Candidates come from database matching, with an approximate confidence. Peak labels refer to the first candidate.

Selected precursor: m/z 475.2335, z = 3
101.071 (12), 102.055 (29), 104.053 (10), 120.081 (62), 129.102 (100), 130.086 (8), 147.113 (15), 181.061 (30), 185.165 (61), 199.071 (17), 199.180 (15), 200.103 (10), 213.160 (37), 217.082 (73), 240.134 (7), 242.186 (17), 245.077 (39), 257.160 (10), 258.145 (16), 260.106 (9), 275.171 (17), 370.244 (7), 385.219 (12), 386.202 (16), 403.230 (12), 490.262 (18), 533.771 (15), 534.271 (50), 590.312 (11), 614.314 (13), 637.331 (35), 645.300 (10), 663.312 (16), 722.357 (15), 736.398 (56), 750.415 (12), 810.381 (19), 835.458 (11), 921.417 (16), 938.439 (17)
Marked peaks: {"immonium Q": 101.071, "immonium E": 102.055, "immonium M": 104.053, "immonium F": 120.081, "y_1-H2O": 129.102, "y_1-NH3": 130.086, "y_1": 147.113, "a_2": 217.082, "int(LK)": 242.186, "b_2": 245.077, "y_2-H2O": 257.160, "y_2-NH3": 258.145, "int(MQ)": 260.106, "y_2": 275.171, "int(LKQ)": 370.244, "y_3-H2O": 385.219, "y_3-NH3": 386.202, "y_3": 403.230, "y_8++": 533.771, "y_4": 534.271, "y_9++": 590.312, "b_5": 614.314, "y_5-H2O": 645.300, "y_5": 663.312, "y_6": 810.381, "y_7-NH3": 921.417, "y_7": 938.439}
Best hit: DELKQFEMQQK
Match confidence: secure
Modifications: none | Elemental formula: C61H98N16O21S | Calculated monoisotopic mass: 1422.6813 Da | Error: -1.9 ppm | Bonds covered: 9 of 10 | From protein: Polysaccharide biosynthesis protein CapD (Pden_0093, A1AY66) | Organism: Paracoccus denitrificans | Measured neutral mass: 1422.679 Da

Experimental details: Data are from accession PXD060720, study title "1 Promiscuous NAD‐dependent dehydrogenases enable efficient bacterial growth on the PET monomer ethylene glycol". The sample under study is from Paracoccus denitrificans SD1. The sample: material: cells. Enzymatic digestion was performed using trypsin. Mass spectrometer Orbitrap Exploris 480, fragmentation HCD.